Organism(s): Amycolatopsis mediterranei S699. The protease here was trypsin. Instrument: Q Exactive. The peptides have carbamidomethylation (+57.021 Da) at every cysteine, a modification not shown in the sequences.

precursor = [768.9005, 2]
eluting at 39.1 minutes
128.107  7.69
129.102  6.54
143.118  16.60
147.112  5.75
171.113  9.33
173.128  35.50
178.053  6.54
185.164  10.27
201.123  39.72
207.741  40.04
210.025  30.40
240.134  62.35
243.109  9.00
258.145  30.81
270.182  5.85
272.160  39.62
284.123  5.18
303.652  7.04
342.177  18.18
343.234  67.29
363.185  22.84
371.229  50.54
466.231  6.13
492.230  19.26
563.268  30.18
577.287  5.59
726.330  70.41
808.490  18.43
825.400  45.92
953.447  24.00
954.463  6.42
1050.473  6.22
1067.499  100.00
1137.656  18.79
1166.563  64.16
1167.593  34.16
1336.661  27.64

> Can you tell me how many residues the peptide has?
Number of residues: 14.

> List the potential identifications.
- VTGLVNQVYAESEK	very high

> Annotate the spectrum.
129.102 → y1-H2O
143.118 → int(GL-CO)
147.112 → y1
171.113 → int(GL)
173.128 → a2
201.123 → b2
240.134 → b3-H2O
243.109 → int(NQ)
258.145 → b3
270.182 → int(GLV)
272.160 → int(TGL)
342.177 → int(VNQ)
343.234 → a4
363.185 → y3
371.229 → b4
492.230 → y4
563.268 → y5
726.330 → y6
825.400 → y7
953.447 → y8
1050.473 → y9-NH3
1067.499 → y9
1166.563 → y10
1336.661 → y12

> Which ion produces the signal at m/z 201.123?
That peak, m/z 201.123, is b2: the first 2 residues (VT), charge 1+.

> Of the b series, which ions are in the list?
b2, b3 and b4.

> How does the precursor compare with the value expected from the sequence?
Error in ppm: +2.2 (calculated m/z 768.8988).

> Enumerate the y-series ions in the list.
y1, y3, y4, y5, y6, y7, y8, y9, y10 and y12.